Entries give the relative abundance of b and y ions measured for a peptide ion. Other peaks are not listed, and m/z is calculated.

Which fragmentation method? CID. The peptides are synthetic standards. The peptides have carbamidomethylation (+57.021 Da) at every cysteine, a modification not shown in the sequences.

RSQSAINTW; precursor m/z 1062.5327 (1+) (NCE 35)
372.199	130	b3
459.231	240	b4
530.268	290	b5
604.309	20	y5
643.352	559	b6
757.395	699	b7
819.400	110	y7
858.443	999	b8
906.432	70	y8

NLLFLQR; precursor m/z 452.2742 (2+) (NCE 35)
175.119	20	y1
228.134	310	b2
303.178	60	y2
338.711	10	y5(2+)
341.218	400	b3
395.253	30	y6(2+)
416.262	170	y3
488.287	100	b4
563.330	709	y4
601.371	40	b5
676.414	999	y5
729.429	30	b6

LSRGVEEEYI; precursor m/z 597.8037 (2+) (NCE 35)
295.165	280	y2
357.224	30	b3
424.208	40	y3
450.725	160	b8(2+)
513.314	110	b5
532.256	999	b9(2+)
541.262	70	y9(2+)
553.250	70	y4
642.357	140	b6
682.293	40	y5
771.400	160	b7
838.383	10	y7
900.442	649	b8
994.484	20	y8
1063.505	240	b9
1081.516	20	y9

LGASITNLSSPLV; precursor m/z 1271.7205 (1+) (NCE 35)
502.287	35	y5
615.371	53	y6
657.357	140	b7
729.414	123	y7
770.441	421	b8
830.462	175	y8
857.473	333	b9
943.546	53	y9
944.505	999	b10
1030.578	105	y10
1041.557	140	b11
1101.615	105	y11
1154.642	771	b12
1158.636	35	y12

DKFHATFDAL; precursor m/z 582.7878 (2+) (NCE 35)
203.139	60	y2
244.129	20	b2
300.150	20	b5(2+)
318.166	40	y3
350.674	10	b6(2+)
391.198	40	b3
424.208	60	b7(2+)
461.227	20	y8(2+)
465.234	90	y4
481.722	440	b8(2+)
517.241	999	b9(2+)
525.274	130	y9(2+)
528.257	360	b4
566.282	130	y5
599.294	190	b5
637.319	120	y6
700.341	140	b6
774.378	110	y7
847.410	170	b7
921.446	130	y8
962.437	230	b8
1033.474	130	b9

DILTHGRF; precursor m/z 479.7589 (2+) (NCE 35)
229.118	370	b2
258.638	260	y4(2+)
309.161	260	y5(2+)
322.187	30	y2
342.202	150	b3
365.703	999	y6(2+)
379.209	390	y3
397.219	190	b7(2+)
422.245	260	y7(2+)
443.250	160	b4
516.268	669	y4
580.309	60	b5
617.315	899	y5
637.330	20	b6
730.399	440	y6

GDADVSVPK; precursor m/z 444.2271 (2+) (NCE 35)
147.113	30	y1
173.056	130	b2
244.093	999	b3
343.234	160	y3
358.203	160	y7(2+)
359.120	160	b4
415.716	80	y8(2+)
430.266	430	y4
458.188	200	b5
529.334	320	y5
545.220	100	b6
644.361	869	y6
715.398	490	y7
741.341	50	b8

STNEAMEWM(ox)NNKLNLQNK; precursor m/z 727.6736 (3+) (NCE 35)
261.156	20	y2
303.130	20	b3
389.214	30	y3
429.264	20	y7(2+)
432.173	90	b4
486.285	90	y8(2+)
502.298	40	y4
503.210	80	b5
543.307	70	y9(2+)
616.341	200	y5
634.250	90	b6
709.864	599	y11(2+)
763.293	30	b7
774.385	509	y12(2+)
783.340	20	b13(2+)
840.361	819	b14(2+)
857.520	30	y7
875.424	999	y14(2+)
896.903	30	b15(2+)
939.945	380	y15(2+)
960.933	40	b16(2+)
971.563	40	y8
996.967	859	y16(2+)
1085.606	20	y9
1210.450	20	b10

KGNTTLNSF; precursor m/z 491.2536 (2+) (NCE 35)
166.086	526	y1
253.118	683	y2
300.167	53	b3
367.161	315	y3
401.214	210	b4
408.714	368	b8(2+)
480.245	210	y4
502.262	210	b5
581.293	210	y5
615.346	526	b6
729.389	946	b7
816.421	999	b8

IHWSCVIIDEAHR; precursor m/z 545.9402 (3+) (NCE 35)
175.119	20	y1
251.150	160	b2
312.178	20	y2
314.146	20	y5(2+)
342.650	10	b5(2+)
370.688	60	y6(2+)
383.215	50	y3
392.184	50	b6(2+)
427.230	50	y7(2+)
437.230	40	b3
448.726	70	b7(2+)
505.268	20	b8(2+)
512.258	60	y4
524.262	30	b4
556.779	20	y9(2+)
600.296	90	y10(2+)
627.284	220	y5
684.292	70	b5
693.335	999	y11(2+)
731.351	20	b12(2+)
740.369	220	y6
761.865	20	y12(2+)
783.361	190	b6
853.453	60	y7
896.445	100	b7

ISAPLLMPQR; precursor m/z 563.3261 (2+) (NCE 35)
175.119	20	y1
201.123	50	b2
272.160	50	b3
303.178	30	y2
369.213	30	b4
379.223	30	y6(2+)
400.230	480	y3
427.749	999	y7(2+)
463.268	689	y8(2+)
482.297	80	b5
506.784	60	y9(2+)
531.271	490	y4
595.381	220	b6
644.355	180	y5
726.422	180	b7
757.439	50	y6
854.492	539	y7
925.529	190	y8
951.533	30	b9
1012.561	40	y9

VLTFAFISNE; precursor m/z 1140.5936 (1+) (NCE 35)
349.135	13	y3
462.219	38	y4
532.313	77	b5
609.288	192	y5
679.381	500	b6
680.325	128	y6
792.465	999	b7
827.393	115	y7
879.497	218	b8
928.441	141	y8
993.540	397	b9